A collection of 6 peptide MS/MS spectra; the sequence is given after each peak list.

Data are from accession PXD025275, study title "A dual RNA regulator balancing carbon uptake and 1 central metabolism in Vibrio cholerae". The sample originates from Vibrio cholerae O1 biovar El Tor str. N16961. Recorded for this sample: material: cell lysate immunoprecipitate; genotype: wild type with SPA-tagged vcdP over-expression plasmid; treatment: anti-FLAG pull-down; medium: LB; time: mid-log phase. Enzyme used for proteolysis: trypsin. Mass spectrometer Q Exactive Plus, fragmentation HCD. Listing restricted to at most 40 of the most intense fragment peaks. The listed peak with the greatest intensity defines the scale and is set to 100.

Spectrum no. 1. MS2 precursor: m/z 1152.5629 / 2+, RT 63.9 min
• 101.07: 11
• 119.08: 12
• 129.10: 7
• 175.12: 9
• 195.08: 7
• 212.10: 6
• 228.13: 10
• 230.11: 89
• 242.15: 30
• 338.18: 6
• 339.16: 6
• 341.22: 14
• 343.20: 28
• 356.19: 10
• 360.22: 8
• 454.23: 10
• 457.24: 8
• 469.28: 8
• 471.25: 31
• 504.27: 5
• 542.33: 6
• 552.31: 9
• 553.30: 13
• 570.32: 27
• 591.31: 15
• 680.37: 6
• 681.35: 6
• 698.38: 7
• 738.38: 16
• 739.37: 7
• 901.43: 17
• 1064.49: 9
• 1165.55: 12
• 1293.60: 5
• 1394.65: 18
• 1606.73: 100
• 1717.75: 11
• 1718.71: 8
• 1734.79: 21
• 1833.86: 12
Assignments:
ion	m/z
y(1)	175.12
y(4)	504.27
y(5)	591.31
y(6)	738.38
y(7)	901.43
y(8)	1064.49
y(9)	1165.55
y(10)	1293.60
y(11)	1394.65
y(13)	1606.73
y(14)	1734.79
y(15)	1833.86
b(2)	230.11
b(3)	343.20
b(4)	471.25
b(5)	570.32
b(6)	698.38
y(14)-NH3	1717.75
b(2)-H2O	212.10
b(4)-NH3	454.23
b(5)-H2O	552.31
b(5)-NH3	553.30
b(6)-H2O	680.37
b(6)-NH3	681.35
a(5)	542.33
internal-QV	228.13
internal-QI	242.15
internal-IQV	341.22
internal-QVQ	356.19
internal-QIQV	469.28
Q immonium	101.07
Interpretation: TQIQVQPDTQTYYFSSIER, 99%

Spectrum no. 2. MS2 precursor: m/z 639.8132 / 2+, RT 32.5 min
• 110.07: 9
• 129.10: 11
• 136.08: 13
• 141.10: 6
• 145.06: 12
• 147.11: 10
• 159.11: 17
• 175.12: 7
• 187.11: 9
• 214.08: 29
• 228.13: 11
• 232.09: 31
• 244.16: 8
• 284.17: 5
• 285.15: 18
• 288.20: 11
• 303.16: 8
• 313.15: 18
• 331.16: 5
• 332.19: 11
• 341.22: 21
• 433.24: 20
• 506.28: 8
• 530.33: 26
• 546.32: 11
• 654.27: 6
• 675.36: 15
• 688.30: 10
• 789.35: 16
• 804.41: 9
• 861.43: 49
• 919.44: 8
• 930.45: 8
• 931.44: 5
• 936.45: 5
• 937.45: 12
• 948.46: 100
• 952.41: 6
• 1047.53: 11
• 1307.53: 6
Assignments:
ion	m/z
y(1)	147.11
y(3)	332.19
y(4)	433.24
y(5)	546.32
y(6)	675.36
y(7)	804.41
y(8)	861.43
y(9)	948.46
y(10)	1047.53
b(2)	145.06
b(3)	232.09
b(4)	331.16
y(1)-H2O	129.10
y(9)-H2O	930.45
y(9)-NH3	931.44
b(3)-H2O	214.08
b(4)-H2O	313.15
a(4)	303.16
internal-SV-CO	159.11
internal-SV	187.11
Interpretation: SGSVSGEELTNAK, 99%

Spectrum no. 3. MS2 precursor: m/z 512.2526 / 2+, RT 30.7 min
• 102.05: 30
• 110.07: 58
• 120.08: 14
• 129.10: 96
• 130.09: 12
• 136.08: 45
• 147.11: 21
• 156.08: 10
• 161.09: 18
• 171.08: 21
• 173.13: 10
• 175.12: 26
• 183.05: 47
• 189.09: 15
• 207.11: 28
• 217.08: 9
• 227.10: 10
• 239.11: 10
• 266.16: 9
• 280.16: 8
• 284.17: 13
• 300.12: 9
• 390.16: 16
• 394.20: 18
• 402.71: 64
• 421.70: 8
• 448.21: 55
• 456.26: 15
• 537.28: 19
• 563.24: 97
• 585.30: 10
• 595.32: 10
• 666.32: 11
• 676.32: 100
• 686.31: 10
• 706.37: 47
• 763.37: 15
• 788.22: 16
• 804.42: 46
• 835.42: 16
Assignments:
ion	m/z
y(1)	147.11
y(6)	706.37
y(7)	835.42
b(2)	189.09
y(1)-H2O	129.10
y(1)-NH3	130.09
b(2)-H2O	171.08
b(3)-H2O	300.12
a(2)	161.09
E immonium	102.05
Y immonium	136.08
Interpretation: TSEPEYVAK, 90%

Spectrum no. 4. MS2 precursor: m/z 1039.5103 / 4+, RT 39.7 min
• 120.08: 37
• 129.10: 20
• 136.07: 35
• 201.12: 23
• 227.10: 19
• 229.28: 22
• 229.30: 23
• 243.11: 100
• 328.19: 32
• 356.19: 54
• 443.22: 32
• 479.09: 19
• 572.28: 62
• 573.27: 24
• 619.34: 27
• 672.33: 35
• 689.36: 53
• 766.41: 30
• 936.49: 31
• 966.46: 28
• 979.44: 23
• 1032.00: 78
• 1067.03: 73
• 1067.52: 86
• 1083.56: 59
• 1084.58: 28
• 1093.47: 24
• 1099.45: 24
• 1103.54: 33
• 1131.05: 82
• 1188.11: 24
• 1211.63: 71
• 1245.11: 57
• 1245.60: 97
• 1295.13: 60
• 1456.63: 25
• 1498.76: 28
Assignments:
ion	m/z
y(5)	619.34
y(6)	766.41
y(8)	936.49
y(9)	1083.56
y(10)	1211.63
y(13)	1498.76
y(19)^2+	1067.03
y(21)^2+	1131.05
y(23)^2+	1245.11
b(3)	243.11
b(4)	356.19
b(5)	443.22
b(7)	689.36
b(9)	966.46
y(1)-H2O	129.10
b(6)-H2O	572.28
b(6)-NH3	573.27
b(7)-NH3	672.33
internal-LS	201.12
F immonium	120.08
Y immonium	136.07
y(23)^2+ 13C	1245.60
Interpretation: GANLSFVNYSEGNTLVDLGAANFSNTSTVQFGLFNKTEK, 90%

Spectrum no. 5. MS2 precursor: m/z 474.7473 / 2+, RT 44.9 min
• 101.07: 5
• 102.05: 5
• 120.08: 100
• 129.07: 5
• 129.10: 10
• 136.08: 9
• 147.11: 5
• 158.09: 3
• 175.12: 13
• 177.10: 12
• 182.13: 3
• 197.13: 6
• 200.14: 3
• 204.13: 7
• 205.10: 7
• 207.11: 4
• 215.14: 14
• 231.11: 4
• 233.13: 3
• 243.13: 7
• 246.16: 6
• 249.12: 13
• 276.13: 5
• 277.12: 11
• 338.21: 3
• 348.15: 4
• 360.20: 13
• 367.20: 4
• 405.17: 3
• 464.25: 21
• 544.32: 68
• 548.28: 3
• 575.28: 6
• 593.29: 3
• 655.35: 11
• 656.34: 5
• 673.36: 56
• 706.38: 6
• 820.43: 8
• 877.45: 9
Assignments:
ion	m/z
y(1)	175.12
y(2)	246.16
y(3)	360.20
y(5)	544.32
y(6)	673.36
y(7)	820.43
y(8)	877.45
b(2)	129.07
b(3)	276.13
b(4)	405.17
y(1)-NH3	158.09
y(6)-H2O	655.35
a(2)	101.07
internal-GF-CO	177.10
internal-GF	205.10
internal-FE-CO	249.12
internal-FE	277.12
internal-FEA	348.15
E immonium	102.05
F immonium	120.08
Interpretation: AGFEALNAR, 99%

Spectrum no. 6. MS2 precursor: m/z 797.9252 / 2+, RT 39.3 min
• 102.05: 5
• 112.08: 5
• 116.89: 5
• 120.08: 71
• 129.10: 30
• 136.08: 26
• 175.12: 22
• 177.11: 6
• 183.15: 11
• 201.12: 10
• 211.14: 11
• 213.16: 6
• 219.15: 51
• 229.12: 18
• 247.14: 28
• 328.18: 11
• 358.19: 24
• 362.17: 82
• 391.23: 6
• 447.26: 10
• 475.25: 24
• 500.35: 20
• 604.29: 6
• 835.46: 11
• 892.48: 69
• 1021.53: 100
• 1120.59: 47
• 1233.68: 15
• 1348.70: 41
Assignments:
ion	m/z
y(1)	175.12
y(4)	500.35
y(7)	835.46
y(8)	892.48
y(9)	1021.53
y(10)	1120.59
y(11)	1233.68
y(12)	1348.70
b(2)	247.14
b(3)	362.17
b(4)	475.25
a(2)	219.15
a(4)	447.26
internal-DL-CO	201.12
internal-LV	213.16
internal-DL	229.12
internal-VDL	328.18
E immonium	102.05
F immonium	120.08
Y immonium	136.08
Interpretation: FVDLVEGGYDLVIR, 99%